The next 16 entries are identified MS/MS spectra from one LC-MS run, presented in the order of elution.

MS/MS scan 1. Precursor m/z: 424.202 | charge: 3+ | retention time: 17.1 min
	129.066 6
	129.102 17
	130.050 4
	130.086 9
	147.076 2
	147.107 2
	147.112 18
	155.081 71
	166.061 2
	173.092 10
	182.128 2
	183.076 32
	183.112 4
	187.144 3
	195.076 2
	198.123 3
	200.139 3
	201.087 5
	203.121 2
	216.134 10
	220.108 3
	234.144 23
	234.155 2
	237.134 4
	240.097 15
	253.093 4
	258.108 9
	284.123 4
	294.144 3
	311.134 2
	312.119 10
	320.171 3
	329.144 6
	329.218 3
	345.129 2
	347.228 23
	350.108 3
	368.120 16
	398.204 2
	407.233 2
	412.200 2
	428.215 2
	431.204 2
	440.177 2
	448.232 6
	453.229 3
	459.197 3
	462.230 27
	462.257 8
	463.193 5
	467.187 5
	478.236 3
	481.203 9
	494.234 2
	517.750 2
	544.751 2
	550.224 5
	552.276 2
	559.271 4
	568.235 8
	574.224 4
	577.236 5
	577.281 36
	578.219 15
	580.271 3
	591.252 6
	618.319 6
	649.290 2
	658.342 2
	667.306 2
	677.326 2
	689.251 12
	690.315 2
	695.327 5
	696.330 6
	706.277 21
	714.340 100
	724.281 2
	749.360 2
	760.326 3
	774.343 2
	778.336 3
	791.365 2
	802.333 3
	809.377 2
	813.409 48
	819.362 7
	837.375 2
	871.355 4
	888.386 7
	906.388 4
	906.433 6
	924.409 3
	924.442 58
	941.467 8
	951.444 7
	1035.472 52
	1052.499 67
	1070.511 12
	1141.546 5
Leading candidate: EAEQVHDDLSK (99%)
Peak labels:
129.102 → y1-H2O
130.086 → y1-NH3
147.112 → y1
173.092 → a2
183.076 → b2-H2O
201.087 → b2
216.134 → y2-H2O
234.144 → y2
237.134 → internal VH
240.097 → internal EQ-H2O
253.093 → internal HD
258.108 → internal EQ
311.134 → internal AEQ-H2O
312.119 → b3-H2O
329.144 → internal AEQ
329.218 → y3-H2O
347.228 → y3
368.120 → internal HDD
398.204 → y7-H2O^2
428.215 → internal AEQV
440.177 → b4-H2O
462.230 → y8-H2O^2
462.257 → y4
467.187 → internal VHDD
481.203 → internal HDDL
494.234 → internal EQVH
559.271 → y5-H2O
577.281 → y5
696.330 → y6-H2O
714.340 → y6
813.409 → y7
924.442 → y8-NH3
941.467 → y8
1052.499 → y9-H2O
1070.511 → y9
1141.546 → y10

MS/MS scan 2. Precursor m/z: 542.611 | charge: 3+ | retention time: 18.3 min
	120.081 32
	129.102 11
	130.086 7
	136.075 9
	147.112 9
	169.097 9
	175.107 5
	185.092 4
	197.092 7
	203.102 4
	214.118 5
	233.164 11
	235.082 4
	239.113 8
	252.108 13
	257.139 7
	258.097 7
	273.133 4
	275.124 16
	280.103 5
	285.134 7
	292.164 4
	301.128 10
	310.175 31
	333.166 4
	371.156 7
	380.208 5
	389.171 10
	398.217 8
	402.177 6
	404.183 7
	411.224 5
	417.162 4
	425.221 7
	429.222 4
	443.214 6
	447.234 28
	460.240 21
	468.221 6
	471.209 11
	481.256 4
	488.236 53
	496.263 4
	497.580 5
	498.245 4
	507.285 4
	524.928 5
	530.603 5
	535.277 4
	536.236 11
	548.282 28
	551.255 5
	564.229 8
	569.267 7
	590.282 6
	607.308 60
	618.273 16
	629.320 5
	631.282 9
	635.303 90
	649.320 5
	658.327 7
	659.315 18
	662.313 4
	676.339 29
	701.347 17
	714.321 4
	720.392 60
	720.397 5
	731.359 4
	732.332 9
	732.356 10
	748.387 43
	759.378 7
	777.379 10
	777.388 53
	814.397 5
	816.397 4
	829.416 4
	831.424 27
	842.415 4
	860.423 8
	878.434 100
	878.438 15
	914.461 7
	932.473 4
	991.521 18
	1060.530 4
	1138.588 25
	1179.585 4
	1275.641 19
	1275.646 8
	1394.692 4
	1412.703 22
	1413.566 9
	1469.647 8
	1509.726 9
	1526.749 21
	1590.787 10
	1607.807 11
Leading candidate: VNHHFITTQTHYK (99%)
Peak labels:
120.081 → imm(F)
129.102 → y1-H2O
130.086 → y1-NH3
136.075 → imm(Y)
147.112 → y1
175.107 → internal TT-CO
185.092 → internal TT-H2O
197.092 → b2-NH3
203.102 → internal TT
214.118 → b2
239.113 → internal TH
252.108 → internal NH
257.139 → internal HF-CO
273.133 → internal HY-CO
275.124 → internal HH
285.134 → internal HF
292.164 → y2-H2O
301.128 → internal HY
310.175 → y2
333.166 → b3-H2O
389.171 → internal NHH
398.217 → internal HFI
402.177 → internal THY
425.221 → b7^2
429.222 → y3-H2O
447.234 → y3
460.240 → a4
468.221 → internal TQTH
471.209 → b4-NH3
488.236 → b4
496.263 → y8^2
535.277 → internal HHFI
536.236 → internal NHHF
548.282 → y4
607.308 → a5
618.273 → b5-NH3
629.320 → y10-H2O^2
635.303 → b5
658.327 → y5-H2O
659.315 → y5-NH3
676.339 → y5
720.392 → a6
731.359 → b6-NH3
748.387 → b6
759.378 → y6-H2O
777.388 → y6
831.424 → b7-H2O
860.423 → y7-H2O
878.438 → y7
932.473 → b8-H2O
991.521 → y8
1060.530 → b9-H2O
1138.588 → y9
1179.585 → b10
1275.646 → y10
1394.692 → y11-H2O
1412.703 → y11
1509.726 → y12-NH3
1526.749 → y12

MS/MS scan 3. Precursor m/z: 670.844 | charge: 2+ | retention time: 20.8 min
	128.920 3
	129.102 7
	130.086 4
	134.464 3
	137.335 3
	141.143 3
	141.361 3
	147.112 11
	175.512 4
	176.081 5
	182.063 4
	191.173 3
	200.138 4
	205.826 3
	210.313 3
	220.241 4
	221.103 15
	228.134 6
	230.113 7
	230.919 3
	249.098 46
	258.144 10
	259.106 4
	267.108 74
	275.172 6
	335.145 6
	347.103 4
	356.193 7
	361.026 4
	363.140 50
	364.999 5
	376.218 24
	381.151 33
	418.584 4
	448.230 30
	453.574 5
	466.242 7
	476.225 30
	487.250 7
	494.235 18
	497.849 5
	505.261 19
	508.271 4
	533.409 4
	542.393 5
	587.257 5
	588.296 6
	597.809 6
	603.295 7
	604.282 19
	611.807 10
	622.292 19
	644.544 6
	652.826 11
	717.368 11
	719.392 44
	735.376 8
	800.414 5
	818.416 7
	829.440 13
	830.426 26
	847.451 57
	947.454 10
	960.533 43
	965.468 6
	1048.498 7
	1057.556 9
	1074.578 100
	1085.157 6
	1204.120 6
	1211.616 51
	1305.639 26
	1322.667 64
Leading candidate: EHNIQLTETQK (99%)
Protein: Ribosomal RNA small subunit methyltransferase G (gidB, A0A0D6GLU2)
Peak labels:
129.102 → y1-H2O
130.086 → y1-NH3
147.112 → y1
200.138 → internal NI-CO
228.134 → internal NI
230.113 → internal TQ
249.098 → b2-H2O
258.144 → y2-NH3
267.108 → b2
275.172 → y2
356.193 → internal NIQ
363.140 → b3-H2O
376.218 → y3
381.151 → b3
466.242 → a4
476.225 → b4-H2O
487.250 → y4-H2O
494.235 → b4
505.261 → y4
588.296 → y5-H2O
597.809 → y10-NH3^2
604.282 → b5-H2O
622.292 → b5
717.368 → b6-H2O
719.392 → y6
735.376 → b6
818.416 → b7-H2O
829.440 → y7-H2O
830.426 → y7-NH3
847.451 → y7
947.454 → b8-H2O
960.533 → y8
965.468 → b8
1048.498 → b9-H2O
1057.556 → y9-NH3
1074.578 → y9

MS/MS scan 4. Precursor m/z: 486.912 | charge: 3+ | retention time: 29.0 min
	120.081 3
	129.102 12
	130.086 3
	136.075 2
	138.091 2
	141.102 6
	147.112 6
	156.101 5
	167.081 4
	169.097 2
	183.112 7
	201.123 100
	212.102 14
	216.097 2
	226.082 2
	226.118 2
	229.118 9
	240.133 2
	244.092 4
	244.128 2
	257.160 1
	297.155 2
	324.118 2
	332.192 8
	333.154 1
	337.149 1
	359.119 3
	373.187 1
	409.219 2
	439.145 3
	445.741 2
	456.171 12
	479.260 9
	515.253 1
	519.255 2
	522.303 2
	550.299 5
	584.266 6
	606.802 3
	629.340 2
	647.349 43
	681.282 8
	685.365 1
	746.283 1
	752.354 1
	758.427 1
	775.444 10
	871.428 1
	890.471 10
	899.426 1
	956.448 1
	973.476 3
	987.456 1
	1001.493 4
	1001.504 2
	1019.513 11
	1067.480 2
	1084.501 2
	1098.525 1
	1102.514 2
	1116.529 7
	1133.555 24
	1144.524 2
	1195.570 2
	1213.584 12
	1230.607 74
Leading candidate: DLPNEDKPAFGQK (99%)
Protein: Phenylalanine--tRNA ligase alpha subunit (pheS, A0A0D6HST8)
Peak labels:
120.081 → imm(F)
129.102 → y1-H2O
130.086 → y1-NH3
138.091 → y2^2
141.102 → internal PA-CO
147.112 → y1
169.097 → internal PA
201.123 → a2
212.102 → internal PN
216.097 → internal NE-CO
226.082 → internal NE-H2O
229.118 → b2
240.133 → y4^2
244.092 → internal NE
244.128 → internal DK
257.160 → y2-H2O
332.192 → y3
333.154 → internal FGQ
359.119 → internal NED
373.187 → internal PAFG
445.741 → y8^2
456.171 → internal PNED
479.260 → y4
550.299 → y5
584.266 → b11-NH3^2
606.802 → y11-H2O^2
647.349 → y6
775.444 → y7
890.471 → y8
1001.504 → y9-H2O
1019.513 → y9
1116.529 → y10-NH3
1133.555 → y10
1213.584 → y11-NH3
1230.607 → y11

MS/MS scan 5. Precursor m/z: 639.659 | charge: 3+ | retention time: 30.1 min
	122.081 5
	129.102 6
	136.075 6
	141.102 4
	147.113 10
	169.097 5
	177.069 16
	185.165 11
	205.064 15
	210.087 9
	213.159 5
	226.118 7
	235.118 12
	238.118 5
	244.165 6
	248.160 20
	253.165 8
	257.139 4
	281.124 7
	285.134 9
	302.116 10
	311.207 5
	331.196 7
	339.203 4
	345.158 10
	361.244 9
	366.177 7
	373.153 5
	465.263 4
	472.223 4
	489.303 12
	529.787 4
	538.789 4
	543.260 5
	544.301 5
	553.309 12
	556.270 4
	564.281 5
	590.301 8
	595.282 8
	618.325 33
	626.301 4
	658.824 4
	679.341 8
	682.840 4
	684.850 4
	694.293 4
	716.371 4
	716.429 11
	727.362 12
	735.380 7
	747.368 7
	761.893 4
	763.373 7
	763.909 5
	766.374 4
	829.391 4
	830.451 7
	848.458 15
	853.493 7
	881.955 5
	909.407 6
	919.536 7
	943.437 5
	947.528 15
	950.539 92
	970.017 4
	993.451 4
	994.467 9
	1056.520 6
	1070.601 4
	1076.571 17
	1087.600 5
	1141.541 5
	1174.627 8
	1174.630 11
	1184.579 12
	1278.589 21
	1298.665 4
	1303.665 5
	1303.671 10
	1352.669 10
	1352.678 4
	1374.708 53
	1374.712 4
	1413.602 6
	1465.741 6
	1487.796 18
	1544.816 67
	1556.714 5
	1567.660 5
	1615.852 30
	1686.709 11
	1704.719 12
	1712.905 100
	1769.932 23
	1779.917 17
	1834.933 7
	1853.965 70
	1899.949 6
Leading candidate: M[Oxidation]GPAGLAESHPHNIQITK (99%)
Protein: Inosine-5'-monophosphate dehydrogenase (guaB, P65169)
Peak labels:
129.102 → y1-H2O
141.102 → internal PA-CO
147.113 → y1
169.097 → internal PA
177.069 → a2
205.064 → b2
226.118 → internal GPA
235.118 → internal HP
238.118 → b3-CH4SO
248.160 → y2
302.116 → b3
339.203 → internal PAGL
345.158 → a4
361.244 → y3
366.177 → b5-CH4SO
373.153 → b4
489.303 → y4
543.260 → b6
544.301 → y9^2
590.301 → internal PHNIQ
618.325 → precursor-CH4SO^3
679.341 → y12-NH3^2
716.429 → y6
763.909 → y14-H2O^2
766.374 → b9-CH4SO
853.493 → y7
950.539 → y8
1087.600 → y9
1174.630 → y10
1303.671 → y11
1374.712 → y12
1487.796 → y13
1544.816 → y14
1556.714 → b15
1615.852 → y15
1712.905 → y16
1769.932 → y17

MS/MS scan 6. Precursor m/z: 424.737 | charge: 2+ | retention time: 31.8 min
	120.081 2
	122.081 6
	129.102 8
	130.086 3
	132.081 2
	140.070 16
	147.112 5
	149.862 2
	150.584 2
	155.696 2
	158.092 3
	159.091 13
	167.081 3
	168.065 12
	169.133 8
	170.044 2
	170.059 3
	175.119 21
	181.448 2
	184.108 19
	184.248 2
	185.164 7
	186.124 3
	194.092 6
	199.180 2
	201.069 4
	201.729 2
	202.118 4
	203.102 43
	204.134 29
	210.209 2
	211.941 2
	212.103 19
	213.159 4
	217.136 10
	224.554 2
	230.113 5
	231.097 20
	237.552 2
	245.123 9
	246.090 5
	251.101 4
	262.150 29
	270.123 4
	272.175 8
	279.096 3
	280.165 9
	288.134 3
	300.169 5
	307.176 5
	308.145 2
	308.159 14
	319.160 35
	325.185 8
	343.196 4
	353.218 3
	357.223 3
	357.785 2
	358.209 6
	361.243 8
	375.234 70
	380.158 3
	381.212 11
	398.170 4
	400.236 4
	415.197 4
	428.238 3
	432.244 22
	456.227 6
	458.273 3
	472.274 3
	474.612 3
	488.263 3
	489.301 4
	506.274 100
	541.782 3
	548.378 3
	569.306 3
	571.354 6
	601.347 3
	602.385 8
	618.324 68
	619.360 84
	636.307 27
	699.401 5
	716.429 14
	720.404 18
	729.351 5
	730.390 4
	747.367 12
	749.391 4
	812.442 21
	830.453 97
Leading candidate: QTLMLSR (99%)
Protein: Epimerase family protein SAV0769 (SAV0769, Q99VK8)
Peak labels:
158.092 → y1-NH3
175.119 → y1
202.118 → a2
212.103 → b2-H2O
230.113 → b2
245.123 → y2-NH3
262.150 → y2
325.185 → b3-H2O
343.196 → b3
357.223 → y3-H2O
358.209 → y3-NH3
375.234 → y3
456.227 → b4-H2O
488.263 → y4-H2O
506.274 → y4
569.306 → b5-H2O
601.347 → y5-H2O
619.360 → y5
720.404 → y6

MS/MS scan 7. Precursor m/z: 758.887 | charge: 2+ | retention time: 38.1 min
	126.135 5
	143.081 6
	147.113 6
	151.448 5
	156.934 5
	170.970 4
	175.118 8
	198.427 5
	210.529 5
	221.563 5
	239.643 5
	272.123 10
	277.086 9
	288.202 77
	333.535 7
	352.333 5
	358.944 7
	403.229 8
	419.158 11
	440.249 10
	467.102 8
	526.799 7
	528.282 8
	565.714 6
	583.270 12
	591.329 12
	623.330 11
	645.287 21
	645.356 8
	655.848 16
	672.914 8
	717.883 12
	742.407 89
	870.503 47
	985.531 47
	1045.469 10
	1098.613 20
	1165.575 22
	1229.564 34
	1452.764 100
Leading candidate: AAEM[Oxidation]LDKPIEDLR (99%)
Protein: Acetate kinase (ackA, Q931P6)
Peak labels:
143.081 → b2
175.118 → y1
272.123 → b3
277.086 → internal EM[Oxidation]
288.202 → y2
403.229 → y3
419.158 → b4
583.270 → b6-CH4SO
591.329 → y10-CH4SO^2
623.330 → y10^2
645.356 → y5
742.407 → y6
870.503 → y7
985.531 → y8
1098.613 → y9
1165.575 → b11-CH4SO
1229.564 → b11

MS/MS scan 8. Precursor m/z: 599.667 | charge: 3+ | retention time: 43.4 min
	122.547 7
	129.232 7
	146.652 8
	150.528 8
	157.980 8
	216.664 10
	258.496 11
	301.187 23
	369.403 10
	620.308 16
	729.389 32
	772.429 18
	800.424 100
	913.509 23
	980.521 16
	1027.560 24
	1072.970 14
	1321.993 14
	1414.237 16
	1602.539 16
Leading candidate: RVIDSTGALNLQEVPGK (90%)
Peak labels:
301.187 → y3
729.389 → b7
772.429 → a8
800.424 → b8
913.509 → b9
1027.560 → b10

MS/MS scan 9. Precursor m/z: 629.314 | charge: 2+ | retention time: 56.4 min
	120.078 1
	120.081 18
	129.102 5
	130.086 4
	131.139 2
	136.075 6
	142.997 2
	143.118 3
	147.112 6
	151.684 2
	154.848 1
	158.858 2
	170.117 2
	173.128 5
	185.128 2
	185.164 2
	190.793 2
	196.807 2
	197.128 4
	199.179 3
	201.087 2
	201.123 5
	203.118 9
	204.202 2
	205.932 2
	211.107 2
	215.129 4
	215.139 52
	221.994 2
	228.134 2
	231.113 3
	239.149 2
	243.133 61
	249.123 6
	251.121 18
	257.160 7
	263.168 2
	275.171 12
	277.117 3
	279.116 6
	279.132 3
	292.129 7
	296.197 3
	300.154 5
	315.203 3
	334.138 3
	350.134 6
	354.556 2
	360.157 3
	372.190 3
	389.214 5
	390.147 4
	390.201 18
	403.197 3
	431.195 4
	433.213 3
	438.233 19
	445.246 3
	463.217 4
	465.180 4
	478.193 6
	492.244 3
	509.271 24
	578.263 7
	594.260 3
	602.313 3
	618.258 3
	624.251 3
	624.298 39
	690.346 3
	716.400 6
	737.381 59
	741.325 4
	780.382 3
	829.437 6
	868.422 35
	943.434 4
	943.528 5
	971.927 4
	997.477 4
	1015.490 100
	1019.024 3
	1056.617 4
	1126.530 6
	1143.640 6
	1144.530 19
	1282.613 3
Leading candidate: IEFMIDAYQK (99%)
Protein: GTP cyclohydrolase 1 type 2 homolog (SAV1559, P67272)
Peak labels:
120.081 → imm(F)
129.102 → y1-H2O
130.086 → y1-NH3
136.075 → imm(Y)
147.112 → y1
215.139 → a2
243.133 → b2
249.123 → internal EF-CO
251.121 → internal FM-CO
257.160 → y2-H2O
275.171 → y2
277.117 → internal EF
279.116 → internal FM
292.129 → internal YQ
300.154 → internal IDA
350.134 → internal DAY
360.157 → internal MID
372.190 → b3-H2O
390.201 → b3
431.195 → internal MIDA
438.233 → y3
463.217 → internal IDAY
478.193 → internal DAYQ
492.244 → y4-NH3
509.271 → y4
624.298 → y5
737.381 → y6
868.422 → y7
997.477 → y8-H2O
1015.490 → y8
1126.530 → y9-H2O
1144.530 → y9

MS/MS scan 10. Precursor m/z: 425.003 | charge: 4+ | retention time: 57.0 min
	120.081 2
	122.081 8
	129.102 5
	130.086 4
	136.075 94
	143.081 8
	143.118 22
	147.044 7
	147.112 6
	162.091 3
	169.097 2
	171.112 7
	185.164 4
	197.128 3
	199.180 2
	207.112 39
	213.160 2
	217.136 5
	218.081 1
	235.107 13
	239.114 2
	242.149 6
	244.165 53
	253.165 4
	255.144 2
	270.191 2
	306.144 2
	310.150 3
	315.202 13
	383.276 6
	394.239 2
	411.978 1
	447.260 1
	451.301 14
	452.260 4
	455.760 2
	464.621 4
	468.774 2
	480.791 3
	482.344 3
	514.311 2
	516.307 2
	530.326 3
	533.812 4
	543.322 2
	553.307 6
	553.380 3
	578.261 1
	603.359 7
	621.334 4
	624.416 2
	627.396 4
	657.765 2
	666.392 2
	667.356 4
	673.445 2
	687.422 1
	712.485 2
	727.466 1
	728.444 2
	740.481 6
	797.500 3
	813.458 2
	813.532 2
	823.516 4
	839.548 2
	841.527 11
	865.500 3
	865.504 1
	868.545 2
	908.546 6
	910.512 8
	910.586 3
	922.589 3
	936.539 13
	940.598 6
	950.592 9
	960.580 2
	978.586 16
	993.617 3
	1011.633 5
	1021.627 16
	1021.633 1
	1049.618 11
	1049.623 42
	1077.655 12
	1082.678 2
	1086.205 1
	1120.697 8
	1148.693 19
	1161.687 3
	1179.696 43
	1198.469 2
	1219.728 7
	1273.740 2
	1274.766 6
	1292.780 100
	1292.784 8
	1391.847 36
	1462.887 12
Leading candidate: YAAVLLRPFLTHAPK (99%)
Protein: Methionine--tRNA ligase (metG, P67578)
Peak labels:
120.081 → imm(F)
129.102 → y1-H2O
130.086 → y1-NH3
136.075 → imm(Y)
143.081 → internal AA
143.118 → internal AV-CO
147.112 → y1
169.097 → internal AP
171.112 → internal AV
185.164 → internal VL-CO
207.112 → a2
213.160 → internal VL
235.107 → b2
239.114 → internal TH
242.149 → internal AAV
244.165 → y2
270.191 → internal LR
306.144 → b3
310.150 → internal THA
315.202 → y3
383.276 → internal LLR
394.239 → b7^2
452.260 → y4
455.760 → y8^2
464.621 → y12^3
482.344 → internal VLLR
514.311 → internal LRPF
516.307 → b9^2
533.812 → y9^2
553.307 → y5
666.392 → y6
667.356 → internal PFLTHA
687.422 → y12-H2O^2
813.458 → y7
910.512 → y8
1161.687 → y10-H2O
1179.696 → y10
1274.766 → y11-H2O
1292.784 → y11
1391.847 → y12
1462.887 → y13

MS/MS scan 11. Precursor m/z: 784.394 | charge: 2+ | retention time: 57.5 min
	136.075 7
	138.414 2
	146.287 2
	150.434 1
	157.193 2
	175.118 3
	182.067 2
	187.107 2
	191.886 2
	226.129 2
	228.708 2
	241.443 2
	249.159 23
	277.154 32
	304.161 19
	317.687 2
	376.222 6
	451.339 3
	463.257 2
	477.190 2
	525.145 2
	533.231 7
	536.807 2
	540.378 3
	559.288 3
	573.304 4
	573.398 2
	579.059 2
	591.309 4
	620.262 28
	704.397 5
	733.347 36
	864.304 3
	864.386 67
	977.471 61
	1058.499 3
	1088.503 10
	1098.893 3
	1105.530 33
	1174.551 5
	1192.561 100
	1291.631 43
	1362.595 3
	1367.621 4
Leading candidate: YLVSQLMLSNDER (99%)
Protein: Probable malate:quinone oxidoreductase 1 (mqo1, P65421)
Peak labels:
136.075 → imm(Y)
175.118 → y1
187.107 → internal VS
249.159 → a2
277.154 → b2
304.161 → y2
376.222 → b3
463.257 → b4
533.231 → y4
573.304 → b5-H2O
591.309 → b5
620.262 → y5
704.397 → b6
733.347 → y6
864.386 → y7
977.471 → y8
1088.503 → y9-NH3
1105.530 → y9
1174.551 → y10-H2O
1192.561 → y10
1291.631 → y11

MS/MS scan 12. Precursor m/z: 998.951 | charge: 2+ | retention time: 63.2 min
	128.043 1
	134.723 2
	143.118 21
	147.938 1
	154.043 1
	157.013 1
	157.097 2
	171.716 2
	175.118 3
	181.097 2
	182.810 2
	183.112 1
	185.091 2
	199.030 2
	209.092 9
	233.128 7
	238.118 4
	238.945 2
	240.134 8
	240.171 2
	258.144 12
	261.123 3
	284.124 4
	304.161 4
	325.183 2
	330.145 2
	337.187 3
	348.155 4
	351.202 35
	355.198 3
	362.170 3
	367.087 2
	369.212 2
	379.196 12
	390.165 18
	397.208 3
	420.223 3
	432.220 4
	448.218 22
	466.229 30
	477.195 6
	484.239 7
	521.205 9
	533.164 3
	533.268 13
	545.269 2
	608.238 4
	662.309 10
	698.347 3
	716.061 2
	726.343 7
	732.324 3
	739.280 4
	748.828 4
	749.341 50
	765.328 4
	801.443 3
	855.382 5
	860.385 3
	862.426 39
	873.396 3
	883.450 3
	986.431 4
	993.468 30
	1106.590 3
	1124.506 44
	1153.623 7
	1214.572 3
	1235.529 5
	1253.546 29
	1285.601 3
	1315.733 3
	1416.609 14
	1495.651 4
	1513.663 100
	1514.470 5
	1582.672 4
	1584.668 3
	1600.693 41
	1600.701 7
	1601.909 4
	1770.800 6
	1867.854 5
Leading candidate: EPGISPYEMMLSETQER (99%)
Protein: Phosphoribosylformylglycinamidine synthase subunit PurL (purL, P65900)
Peak labels:
157.097 → internal SP-CO
175.118 → y1
185.091 → internal SP
209.092 → b2-H2O
233.128 → internal PY-CO
240.134 → internal GIS-H2O
258.144 → internal GIS
261.123 → internal PY
284.124 → b3
304.161 → y2
330.145 → internal SPY-H2O
348.155 → internal SPY
355.198 → internal PGIS
369.212 → a4
379.196 → b4-H2O
390.165 → internal PYE
397.208 → b4
432.220 → y3
466.229 → b5-H2O
477.195 → internal SPYE
484.239 → b5
521.205 → internal PYEM
533.268 → y4
662.309 → y5
726.343 → b7-H2O
748.828 → y12-NH3^2
749.341 → y6
765.328 → internal PYEMML
855.382 → b8-H2O
862.426 → y7
873.396 → b8
986.431 → b9-H2O
993.468 → y8
1124.506 → y9
1235.529 → y10-H2O
1253.546 → y10
1416.609 → y11
1495.651 → y12-H2O
1513.663 → y12
1582.672 → y13-H2O
1600.701 → y13
1770.800 → y15
1867.854 → y16

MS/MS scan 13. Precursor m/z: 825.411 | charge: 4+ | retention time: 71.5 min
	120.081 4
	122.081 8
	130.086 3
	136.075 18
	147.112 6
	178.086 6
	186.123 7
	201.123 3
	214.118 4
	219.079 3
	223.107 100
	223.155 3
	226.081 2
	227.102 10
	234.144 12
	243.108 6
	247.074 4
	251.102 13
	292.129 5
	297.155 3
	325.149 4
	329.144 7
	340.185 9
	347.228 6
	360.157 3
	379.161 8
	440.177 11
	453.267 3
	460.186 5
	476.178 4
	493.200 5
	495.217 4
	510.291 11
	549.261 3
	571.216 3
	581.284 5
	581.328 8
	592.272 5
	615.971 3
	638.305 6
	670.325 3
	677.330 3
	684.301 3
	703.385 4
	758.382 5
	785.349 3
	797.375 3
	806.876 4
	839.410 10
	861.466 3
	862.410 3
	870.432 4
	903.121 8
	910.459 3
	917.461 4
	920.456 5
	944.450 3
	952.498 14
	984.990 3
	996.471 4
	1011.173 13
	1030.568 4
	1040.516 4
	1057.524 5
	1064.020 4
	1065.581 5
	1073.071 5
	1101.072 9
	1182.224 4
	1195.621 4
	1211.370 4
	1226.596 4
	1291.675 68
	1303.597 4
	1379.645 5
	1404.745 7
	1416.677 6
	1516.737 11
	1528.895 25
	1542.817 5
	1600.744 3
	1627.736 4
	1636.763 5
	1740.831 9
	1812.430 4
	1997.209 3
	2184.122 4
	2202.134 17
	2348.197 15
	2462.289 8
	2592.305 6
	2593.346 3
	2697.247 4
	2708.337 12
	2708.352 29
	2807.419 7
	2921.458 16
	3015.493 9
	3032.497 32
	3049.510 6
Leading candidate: SYQNVDMIFGTHNIHHLPEILEEAYLSK (99%)
Protein: tRNA-2-methylthio-N(6)-dimethylallyladenosine synthase (miaB, Q99UI1)
Peak labels:
120.081 → imm(F)
130.086 → y1-NH3
136.075 → imm(Y)
147.112 → y1
186.123 → internal NV-CO
201.123 → internal LS
214.118 → internal NV
219.079 → internal DM-CO
223.107 → a2
227.102 → internal PE
234.144 → y2
243.108 → internal QN
247.074 → internal DM
251.102 → b2
292.129 → internal YQ
329.144 → internal NVD
340.185 → internal LPE
347.228 → y3
360.157 → internal DMI
379.161 → b3
453.267 → internal LPEI
460.186 → internal NVDM
476.178 → b4-NH3
493.200 → b4
510.291 → y4
581.328 → y5
592.272 → b5
839.410 → y7
903.121 → y23^3
952.498 → y8
1065.581 → y9
1101.072 → y19^2
1291.675 → y11
1404.745 → y12
2184.122 → y19-NH3
2348.197 → y20
2592.305 → y22

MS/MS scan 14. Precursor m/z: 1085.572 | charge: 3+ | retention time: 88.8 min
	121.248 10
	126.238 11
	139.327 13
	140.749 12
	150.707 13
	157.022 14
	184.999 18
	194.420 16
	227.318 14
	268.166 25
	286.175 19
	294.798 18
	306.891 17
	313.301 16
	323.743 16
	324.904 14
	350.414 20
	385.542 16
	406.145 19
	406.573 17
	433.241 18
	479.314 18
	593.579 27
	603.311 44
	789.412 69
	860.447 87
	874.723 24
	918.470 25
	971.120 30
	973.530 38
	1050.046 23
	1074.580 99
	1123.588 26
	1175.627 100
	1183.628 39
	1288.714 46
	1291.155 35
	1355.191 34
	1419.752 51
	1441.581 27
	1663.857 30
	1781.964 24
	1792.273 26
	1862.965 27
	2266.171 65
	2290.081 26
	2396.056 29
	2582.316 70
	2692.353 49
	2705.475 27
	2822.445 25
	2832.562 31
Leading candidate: ATLFIQSEVPAHVQAGWMLTTIASVGELER (90%)
Protein: Tryptophan--tRNA ligase (trpS, P67592)
Peak labels:
268.166 → b3-H2O
286.175 → b3
433.241 → b4
603.311 → y5
789.412 → y7
860.447 → y8
918.470 → b17^2
973.530 → y9
1074.580 → y10
1175.627 → y11
1288.714 → y12
1291.155 → y24^2
1355.191 → b26^2
1419.752 → y13
2266.171 → y21
2692.353 → b26-NH3
2822.445 → y26

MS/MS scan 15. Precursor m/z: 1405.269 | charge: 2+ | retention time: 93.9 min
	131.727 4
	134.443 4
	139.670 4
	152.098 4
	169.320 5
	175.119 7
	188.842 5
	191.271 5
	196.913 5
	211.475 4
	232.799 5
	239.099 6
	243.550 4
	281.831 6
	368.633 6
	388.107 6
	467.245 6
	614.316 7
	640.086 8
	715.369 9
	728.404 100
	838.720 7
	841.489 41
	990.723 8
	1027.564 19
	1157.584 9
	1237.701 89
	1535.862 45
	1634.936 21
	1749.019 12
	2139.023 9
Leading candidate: ELELFTNSQLVGAGLPLWLPNGATIR (90%)
Protein: Threonine--tRNA ligase (thrS, P67584)
Peak labels:
175.119 → y1
467.245 → b4-H2O
614.316 → b5-H2O
715.369 → b6-H2O
728.404 → y7
841.489 → y8
1027.564 → y9
1157.584 → b10-H2O
1237.701 → y11
1535.862 → y15
1634.936 → y16

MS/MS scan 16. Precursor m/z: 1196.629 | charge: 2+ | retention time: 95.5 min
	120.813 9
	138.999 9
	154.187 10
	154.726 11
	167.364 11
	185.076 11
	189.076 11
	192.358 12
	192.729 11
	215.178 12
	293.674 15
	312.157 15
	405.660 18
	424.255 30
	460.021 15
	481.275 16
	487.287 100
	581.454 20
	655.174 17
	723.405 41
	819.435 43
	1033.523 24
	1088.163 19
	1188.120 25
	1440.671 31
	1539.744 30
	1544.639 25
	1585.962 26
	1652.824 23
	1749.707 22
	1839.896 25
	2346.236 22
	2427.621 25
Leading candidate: QLSILNAIVEDYVDFGQPVGSK (90%)
Protein: Heat-inducible transcription repressor HrcA (hrcA, P68794)
Peak labels:
312.157 → b3-NH3
424.255 → b4-H2O
487.287 → y5
723.405 → b7-NH3
819.435 → y8
1033.523 → y10
1188.120 → precursor-NH3^2
1440.671 → y13
1539.744 → y14
1652.824 → y15

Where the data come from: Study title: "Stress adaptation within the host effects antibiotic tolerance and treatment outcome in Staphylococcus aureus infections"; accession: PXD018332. The biological material was derived from Staphylococcus aureus. The study asks how host-mediated stress (acidic pH, neutrophils, murine abscesses) and antibiotic treatment promote antibiotic-tolerant persisters in Staphylococcus aureus. Proteomics of insoluble protein fractions was used to link protein aggregation with dormancy and regrowth. Sample conditions: extract: insoluble protein fraction, trypsin digest. Protein cleavage by trypsin. Measurements were performed with Q Exactive as the instrument.